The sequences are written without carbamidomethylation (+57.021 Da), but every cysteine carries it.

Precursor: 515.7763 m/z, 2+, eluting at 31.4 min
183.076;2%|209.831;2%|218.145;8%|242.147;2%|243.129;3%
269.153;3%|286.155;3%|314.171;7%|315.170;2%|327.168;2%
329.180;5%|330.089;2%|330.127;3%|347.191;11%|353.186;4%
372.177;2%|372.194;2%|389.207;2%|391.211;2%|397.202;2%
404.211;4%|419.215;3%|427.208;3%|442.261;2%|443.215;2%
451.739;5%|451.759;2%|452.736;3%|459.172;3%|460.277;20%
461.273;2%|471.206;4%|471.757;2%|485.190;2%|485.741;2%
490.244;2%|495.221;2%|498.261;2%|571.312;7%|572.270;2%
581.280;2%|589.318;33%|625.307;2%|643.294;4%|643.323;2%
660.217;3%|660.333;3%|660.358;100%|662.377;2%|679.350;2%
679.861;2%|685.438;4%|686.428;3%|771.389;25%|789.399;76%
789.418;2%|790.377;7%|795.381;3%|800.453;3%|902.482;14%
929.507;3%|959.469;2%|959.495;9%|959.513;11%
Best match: AGLEAEIEAK
How sure: 99%
Other contenders: -
Mods: none
Chemical formula: C44H75N11O17
Mass error: +3.7 ppm
Intensity explained: 73%
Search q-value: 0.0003
Source protein: Chromosome partition protein Smc (NEF87_004941, A0ABY6HYP9)
Species: Candidatus Lokiarchaeum
Neutral mass: 1029.538 Da
Fragment annotation:
* 242.15 = b3
* 286.16 = y5-H2O++
* 314.17 = internal LEA
* 329.18 = y3-H2O
* 330.13 = internal EAE
* 347.19 = y3
* 353.19 = b4-H2O
* 372.18 = internal EIE
* 442.26 = y4-H2O
* 443.22 = internal LEAE
* 451.74 = y8++
* 460.28 = y4
* 571.31 = y5-H2O
* 589.32 = y5
* 643.32 = y6-NH3
* 660.36 = y6
* 771.39 = y7-H2O
* 789.40 = y7
* 795.38 = b8-H2O
* 902.48 = y8
* 959.51 = y9

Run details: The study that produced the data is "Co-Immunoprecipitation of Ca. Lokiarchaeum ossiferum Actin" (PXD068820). Taxonomy: Candidatus Lokiarchaeum ossiferum. Digestion of the proteins employed trypsin. Instrument used: timsTOF HT.